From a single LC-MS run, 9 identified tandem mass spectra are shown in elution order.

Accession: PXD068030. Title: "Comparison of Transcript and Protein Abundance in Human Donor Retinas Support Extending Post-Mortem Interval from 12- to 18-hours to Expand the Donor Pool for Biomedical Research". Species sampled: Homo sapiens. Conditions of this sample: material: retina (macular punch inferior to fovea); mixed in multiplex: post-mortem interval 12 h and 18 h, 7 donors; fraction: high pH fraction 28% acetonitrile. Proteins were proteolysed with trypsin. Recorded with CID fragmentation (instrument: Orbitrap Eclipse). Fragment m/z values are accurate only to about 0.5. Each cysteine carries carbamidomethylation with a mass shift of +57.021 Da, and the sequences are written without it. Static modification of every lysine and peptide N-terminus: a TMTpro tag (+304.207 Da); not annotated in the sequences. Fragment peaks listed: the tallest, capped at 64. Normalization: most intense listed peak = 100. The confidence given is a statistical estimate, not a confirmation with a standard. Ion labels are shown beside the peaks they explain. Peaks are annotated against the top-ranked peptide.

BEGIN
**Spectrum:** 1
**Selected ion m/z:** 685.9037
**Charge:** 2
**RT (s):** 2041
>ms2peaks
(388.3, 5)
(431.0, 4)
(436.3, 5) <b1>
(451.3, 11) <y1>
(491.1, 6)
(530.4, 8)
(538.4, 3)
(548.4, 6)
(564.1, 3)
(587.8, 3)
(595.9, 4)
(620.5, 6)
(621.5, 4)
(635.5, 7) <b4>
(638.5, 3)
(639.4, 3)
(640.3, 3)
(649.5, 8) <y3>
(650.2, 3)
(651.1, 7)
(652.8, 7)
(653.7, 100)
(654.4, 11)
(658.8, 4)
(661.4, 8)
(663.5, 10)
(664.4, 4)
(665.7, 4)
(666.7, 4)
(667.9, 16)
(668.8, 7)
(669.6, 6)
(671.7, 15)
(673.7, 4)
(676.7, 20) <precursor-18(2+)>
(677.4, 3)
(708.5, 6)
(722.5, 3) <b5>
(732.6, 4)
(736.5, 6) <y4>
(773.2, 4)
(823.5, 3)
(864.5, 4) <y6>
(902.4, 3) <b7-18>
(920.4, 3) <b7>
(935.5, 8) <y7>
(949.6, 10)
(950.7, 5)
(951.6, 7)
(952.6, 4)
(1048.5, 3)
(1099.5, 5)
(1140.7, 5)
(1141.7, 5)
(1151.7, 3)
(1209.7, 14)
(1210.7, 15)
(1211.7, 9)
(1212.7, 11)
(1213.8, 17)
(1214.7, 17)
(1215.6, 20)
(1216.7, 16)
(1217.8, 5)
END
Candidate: MAGASPTK [very likely, 90%]

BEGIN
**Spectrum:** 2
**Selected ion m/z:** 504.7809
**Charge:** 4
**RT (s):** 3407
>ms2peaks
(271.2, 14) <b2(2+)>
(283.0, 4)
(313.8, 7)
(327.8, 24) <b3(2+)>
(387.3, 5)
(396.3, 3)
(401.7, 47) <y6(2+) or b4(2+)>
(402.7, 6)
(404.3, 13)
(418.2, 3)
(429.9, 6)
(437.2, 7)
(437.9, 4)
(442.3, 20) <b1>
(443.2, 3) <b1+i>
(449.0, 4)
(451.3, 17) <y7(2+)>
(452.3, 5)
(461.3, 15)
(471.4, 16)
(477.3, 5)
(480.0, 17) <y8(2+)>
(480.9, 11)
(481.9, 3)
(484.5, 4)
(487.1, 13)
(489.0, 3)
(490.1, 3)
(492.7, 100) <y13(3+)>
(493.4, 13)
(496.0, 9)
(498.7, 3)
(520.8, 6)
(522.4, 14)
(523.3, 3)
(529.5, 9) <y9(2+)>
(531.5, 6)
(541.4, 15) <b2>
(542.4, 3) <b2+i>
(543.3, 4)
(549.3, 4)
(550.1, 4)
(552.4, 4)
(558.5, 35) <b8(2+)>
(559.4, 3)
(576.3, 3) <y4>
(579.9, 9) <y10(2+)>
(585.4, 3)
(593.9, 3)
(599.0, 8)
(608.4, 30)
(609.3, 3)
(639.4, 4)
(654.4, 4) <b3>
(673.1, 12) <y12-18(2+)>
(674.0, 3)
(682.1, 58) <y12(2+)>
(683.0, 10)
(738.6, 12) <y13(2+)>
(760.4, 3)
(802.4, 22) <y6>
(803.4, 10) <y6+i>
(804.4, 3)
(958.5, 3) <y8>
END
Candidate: HVLFGTVGVPEHTYR [near certain, 99%]

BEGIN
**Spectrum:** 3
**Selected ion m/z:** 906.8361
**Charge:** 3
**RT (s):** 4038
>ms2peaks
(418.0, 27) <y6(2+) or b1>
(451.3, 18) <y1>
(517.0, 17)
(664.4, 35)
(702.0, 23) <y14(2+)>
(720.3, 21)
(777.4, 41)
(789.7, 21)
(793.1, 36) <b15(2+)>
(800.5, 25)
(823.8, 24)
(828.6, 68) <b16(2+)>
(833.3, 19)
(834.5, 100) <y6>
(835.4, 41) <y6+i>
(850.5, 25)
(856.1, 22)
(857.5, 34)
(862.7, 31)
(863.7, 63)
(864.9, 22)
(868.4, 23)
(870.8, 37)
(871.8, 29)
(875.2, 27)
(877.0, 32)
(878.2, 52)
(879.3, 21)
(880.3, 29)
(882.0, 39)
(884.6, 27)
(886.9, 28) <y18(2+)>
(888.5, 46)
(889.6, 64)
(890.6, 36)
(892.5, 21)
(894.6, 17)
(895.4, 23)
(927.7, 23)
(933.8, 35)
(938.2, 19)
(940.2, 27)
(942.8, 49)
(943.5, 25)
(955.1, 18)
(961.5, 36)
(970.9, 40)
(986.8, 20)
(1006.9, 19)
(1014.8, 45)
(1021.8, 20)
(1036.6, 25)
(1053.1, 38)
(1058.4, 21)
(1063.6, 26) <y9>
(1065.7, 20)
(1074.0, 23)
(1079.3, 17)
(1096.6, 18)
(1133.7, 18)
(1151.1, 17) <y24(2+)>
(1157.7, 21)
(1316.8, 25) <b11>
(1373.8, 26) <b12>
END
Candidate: ISASGPESLLGGPGGASAAPAAGSK [very likely, 90%]

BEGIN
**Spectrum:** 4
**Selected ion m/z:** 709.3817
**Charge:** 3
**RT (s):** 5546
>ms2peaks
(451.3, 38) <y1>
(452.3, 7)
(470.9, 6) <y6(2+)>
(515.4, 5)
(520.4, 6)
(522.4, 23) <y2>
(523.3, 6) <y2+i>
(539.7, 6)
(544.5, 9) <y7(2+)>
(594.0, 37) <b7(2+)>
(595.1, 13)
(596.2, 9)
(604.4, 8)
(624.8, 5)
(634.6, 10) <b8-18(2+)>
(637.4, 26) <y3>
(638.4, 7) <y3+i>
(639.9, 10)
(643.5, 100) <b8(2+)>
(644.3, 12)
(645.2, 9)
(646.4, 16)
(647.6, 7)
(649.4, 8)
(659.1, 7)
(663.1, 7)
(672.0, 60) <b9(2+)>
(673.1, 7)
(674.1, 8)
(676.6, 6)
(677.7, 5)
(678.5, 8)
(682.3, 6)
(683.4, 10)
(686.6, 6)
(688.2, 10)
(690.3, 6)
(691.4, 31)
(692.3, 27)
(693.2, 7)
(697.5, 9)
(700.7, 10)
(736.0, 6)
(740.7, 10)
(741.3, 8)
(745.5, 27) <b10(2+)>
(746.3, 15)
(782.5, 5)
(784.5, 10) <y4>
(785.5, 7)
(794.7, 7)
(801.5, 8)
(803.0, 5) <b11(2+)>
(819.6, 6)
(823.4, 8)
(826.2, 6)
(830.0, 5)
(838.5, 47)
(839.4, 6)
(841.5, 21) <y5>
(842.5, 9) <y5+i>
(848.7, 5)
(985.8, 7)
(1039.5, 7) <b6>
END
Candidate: FEDTLEFVGFDAK [very likely, 90%]

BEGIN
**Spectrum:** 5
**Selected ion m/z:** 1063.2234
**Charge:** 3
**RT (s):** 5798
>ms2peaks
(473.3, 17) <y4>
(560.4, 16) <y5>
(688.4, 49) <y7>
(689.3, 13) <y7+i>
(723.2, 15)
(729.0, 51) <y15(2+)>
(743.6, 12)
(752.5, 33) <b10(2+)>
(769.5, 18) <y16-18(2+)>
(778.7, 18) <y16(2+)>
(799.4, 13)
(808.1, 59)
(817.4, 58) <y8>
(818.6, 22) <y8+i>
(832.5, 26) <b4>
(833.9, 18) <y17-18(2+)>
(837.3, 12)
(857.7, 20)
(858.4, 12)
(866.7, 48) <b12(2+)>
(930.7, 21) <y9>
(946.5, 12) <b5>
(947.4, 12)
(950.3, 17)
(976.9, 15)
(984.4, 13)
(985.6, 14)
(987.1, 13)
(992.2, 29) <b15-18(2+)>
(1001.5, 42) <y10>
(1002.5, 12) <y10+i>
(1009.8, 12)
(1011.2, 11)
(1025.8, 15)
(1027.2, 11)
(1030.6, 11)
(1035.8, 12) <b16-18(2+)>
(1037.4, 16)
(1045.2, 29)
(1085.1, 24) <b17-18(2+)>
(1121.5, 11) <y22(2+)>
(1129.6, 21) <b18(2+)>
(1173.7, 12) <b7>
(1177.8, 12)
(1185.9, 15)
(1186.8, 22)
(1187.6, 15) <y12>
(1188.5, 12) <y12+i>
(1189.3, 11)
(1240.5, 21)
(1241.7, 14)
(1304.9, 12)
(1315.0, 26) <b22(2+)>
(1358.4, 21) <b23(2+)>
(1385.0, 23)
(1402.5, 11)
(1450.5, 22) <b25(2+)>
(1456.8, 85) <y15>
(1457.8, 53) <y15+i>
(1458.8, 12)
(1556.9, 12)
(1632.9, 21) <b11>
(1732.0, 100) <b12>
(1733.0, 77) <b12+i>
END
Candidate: LDLWNLNNDTEVPTASVAIEGASALNR [near certain, 99%]

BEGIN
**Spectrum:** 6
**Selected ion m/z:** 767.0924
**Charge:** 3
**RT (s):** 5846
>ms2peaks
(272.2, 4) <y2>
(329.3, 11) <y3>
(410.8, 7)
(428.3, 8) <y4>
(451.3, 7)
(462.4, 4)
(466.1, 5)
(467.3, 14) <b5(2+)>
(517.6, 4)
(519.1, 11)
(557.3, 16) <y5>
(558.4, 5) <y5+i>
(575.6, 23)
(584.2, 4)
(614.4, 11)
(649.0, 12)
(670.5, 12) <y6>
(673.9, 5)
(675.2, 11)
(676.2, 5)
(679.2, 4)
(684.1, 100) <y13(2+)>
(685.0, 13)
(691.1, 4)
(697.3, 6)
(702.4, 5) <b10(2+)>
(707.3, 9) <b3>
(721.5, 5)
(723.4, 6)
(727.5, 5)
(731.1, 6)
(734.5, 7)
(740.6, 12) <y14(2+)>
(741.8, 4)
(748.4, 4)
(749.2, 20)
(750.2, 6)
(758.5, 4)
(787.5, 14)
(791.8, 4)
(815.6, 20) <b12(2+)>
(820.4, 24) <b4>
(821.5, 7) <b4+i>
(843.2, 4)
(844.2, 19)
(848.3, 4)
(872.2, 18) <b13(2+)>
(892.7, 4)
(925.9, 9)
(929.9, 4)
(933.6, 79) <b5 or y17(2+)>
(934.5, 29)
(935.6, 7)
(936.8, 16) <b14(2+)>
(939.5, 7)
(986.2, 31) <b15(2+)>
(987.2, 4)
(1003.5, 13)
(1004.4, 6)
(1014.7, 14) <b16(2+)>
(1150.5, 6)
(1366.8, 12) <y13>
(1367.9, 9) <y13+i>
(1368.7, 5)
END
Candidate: ESWLLPGSNDLLLEVGPR [very likely, 90%]

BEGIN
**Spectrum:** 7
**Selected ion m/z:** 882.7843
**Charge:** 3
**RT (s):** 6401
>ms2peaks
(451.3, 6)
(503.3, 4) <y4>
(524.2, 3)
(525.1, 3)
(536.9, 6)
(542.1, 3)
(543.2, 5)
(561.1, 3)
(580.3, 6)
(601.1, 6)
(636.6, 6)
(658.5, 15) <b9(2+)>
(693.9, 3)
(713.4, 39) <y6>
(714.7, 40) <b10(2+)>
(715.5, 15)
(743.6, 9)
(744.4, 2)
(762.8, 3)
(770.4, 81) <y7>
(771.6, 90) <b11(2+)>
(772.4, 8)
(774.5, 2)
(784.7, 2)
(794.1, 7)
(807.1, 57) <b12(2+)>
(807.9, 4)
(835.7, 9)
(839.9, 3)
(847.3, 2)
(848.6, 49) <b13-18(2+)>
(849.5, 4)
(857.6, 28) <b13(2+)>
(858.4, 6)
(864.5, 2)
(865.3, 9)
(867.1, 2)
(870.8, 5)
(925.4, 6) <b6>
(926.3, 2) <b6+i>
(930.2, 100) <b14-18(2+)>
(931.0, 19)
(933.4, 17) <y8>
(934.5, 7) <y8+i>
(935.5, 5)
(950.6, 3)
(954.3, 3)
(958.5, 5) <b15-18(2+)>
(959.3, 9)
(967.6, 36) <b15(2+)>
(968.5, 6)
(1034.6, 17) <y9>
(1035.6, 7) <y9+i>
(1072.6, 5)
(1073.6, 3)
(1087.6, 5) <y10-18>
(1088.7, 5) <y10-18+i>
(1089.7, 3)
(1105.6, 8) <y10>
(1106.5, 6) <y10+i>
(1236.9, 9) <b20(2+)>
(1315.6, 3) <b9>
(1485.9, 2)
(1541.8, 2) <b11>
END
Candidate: SFEADAFQDLLATYGPLDNVR [near certain, 99%]

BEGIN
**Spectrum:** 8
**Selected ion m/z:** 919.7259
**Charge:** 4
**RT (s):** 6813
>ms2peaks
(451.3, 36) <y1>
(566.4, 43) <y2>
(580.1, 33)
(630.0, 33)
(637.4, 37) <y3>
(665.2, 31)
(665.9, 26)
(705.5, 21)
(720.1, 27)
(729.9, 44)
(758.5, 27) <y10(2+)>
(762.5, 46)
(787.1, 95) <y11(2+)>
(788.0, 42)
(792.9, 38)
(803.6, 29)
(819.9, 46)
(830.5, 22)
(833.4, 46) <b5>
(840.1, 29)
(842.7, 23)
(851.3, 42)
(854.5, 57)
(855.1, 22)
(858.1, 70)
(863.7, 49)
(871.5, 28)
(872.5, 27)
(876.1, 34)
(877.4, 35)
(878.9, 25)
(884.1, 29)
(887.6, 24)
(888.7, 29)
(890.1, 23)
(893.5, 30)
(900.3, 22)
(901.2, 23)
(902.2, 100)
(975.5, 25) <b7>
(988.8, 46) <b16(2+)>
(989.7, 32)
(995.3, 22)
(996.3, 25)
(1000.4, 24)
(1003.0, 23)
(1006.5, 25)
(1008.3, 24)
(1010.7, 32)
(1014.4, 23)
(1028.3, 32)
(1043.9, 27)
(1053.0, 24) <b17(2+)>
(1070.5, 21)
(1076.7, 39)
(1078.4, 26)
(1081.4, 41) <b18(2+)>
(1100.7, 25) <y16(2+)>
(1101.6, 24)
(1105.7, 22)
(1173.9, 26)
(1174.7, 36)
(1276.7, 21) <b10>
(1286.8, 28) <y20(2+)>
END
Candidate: STNLLAAETASLEEQLQGWGEVM(ox)LM(ox)ADK [very likely, 90%]

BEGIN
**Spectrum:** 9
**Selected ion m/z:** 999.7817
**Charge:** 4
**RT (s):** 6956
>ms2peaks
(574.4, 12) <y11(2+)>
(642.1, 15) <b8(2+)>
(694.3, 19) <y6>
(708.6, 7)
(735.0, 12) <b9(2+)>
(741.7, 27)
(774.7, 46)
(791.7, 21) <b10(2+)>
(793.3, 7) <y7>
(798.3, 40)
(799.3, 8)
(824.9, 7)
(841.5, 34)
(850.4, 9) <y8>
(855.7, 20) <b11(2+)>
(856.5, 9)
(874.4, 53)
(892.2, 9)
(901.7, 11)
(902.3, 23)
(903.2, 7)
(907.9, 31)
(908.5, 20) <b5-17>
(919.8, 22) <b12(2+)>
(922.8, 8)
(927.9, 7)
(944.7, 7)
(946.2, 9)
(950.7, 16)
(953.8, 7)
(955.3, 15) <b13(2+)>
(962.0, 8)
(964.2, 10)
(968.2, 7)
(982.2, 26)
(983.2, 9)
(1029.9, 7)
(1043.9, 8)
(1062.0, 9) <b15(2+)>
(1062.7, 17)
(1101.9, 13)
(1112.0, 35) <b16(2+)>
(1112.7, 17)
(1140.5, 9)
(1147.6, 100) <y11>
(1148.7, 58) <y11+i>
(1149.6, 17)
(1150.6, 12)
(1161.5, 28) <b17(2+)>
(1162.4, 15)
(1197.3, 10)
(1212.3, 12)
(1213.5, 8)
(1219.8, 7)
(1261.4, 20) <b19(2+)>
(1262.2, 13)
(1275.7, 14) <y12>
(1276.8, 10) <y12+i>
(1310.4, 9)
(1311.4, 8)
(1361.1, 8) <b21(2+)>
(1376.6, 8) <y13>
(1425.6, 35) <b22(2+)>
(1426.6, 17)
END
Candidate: LIHEQDLEWLQQADVVVAEVTQPSLGVGYELGR [near certain, 99%]